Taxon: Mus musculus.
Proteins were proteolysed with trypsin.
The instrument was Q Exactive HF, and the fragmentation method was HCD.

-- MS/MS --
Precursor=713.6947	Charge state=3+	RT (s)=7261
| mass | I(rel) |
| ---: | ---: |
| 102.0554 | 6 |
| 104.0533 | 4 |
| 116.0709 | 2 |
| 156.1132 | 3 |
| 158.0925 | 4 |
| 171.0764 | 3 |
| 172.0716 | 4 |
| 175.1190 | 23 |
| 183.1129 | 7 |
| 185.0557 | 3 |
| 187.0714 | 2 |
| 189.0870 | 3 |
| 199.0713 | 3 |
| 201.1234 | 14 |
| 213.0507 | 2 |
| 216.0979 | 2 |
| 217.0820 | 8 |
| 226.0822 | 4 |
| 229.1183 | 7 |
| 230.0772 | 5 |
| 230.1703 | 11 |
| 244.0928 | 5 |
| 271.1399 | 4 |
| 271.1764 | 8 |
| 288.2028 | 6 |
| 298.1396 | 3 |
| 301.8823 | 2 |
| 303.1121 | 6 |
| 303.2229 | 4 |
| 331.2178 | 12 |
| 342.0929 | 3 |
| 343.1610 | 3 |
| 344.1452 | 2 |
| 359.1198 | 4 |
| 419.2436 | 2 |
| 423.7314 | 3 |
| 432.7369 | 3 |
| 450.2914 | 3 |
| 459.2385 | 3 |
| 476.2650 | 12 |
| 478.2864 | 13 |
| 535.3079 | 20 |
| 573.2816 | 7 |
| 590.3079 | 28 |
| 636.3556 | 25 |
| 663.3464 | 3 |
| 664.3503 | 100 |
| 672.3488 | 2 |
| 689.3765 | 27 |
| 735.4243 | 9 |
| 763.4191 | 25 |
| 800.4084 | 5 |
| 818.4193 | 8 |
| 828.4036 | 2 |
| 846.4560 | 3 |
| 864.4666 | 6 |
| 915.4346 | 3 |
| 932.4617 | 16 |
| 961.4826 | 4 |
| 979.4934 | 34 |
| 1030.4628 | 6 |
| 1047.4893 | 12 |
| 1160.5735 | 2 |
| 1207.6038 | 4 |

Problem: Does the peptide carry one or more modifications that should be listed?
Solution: Yes. The peptide carries the following: a TMT 6/10/11-plex tag on the N-terminus.

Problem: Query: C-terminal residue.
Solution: Arginine (R)

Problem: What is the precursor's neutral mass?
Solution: It is 2138.062 Da, since (m/z − 1.00728) × 3 gives that value.

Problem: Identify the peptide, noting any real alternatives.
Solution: {"(tmt)-TFGEVTDLDNEVNGMLR": "99%"}

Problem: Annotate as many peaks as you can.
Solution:
102.06,imm(E)
104.05,imm(M)
158.09,y1-NH3
172.07,int(NG)
175.12,y1
183.11,int(VT-H2O)
187.07,int(GE)
189.09,int(TD-CO)
199.07,int(TD-H2O)
201.12,int(VT)
216.10,int(NE-CO)
217.08,int(TD)
226.08,int(NE-H2O)
229.12,int(EV)
230.08,int(DN)
230.17,intact tag
244.09,int(NE)
271.14,int(VNG)
271.18,y2-NH3
288.20,y2
303.11,int(NGM)
303.22,a1
331.22,b1
343.16,int(LDN)
344.15,int(DLD)
359.12,int(DNE)
419.24,y3
450.29,a2
459.24,y4-NH3
476.27,y4
478.29,b2
535.31,b3
573.28,y5-NH3
590.31,y5
636.36,a4
664.35,b4
672.35,y6-NH3
689.38,y6
735.42,a5
763.42,b5
800.41,y7-H2O
818.42,y7
846.46,b6-H2O
864.47,b6
915.43,y8-NH3
932.46,y8
961.48,b7-H2O
979.49,b7
1030.46,y9-NH3
1047.49,y9
1160.57,y10
1207.60,b9

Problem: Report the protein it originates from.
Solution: Laminin subunit gamma-1 (Lamc1, P02468), residues 1448 to 1464.

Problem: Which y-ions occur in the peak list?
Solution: y1, y2, y3, y4, y5, y6, y7, y8, y9 and y10.

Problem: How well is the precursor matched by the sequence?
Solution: Theoretical m/z = 713.6912, thus error = +4.9 ppm.

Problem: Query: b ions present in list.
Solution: b1, b2, b3, b4, b5, b6, b7 and b9.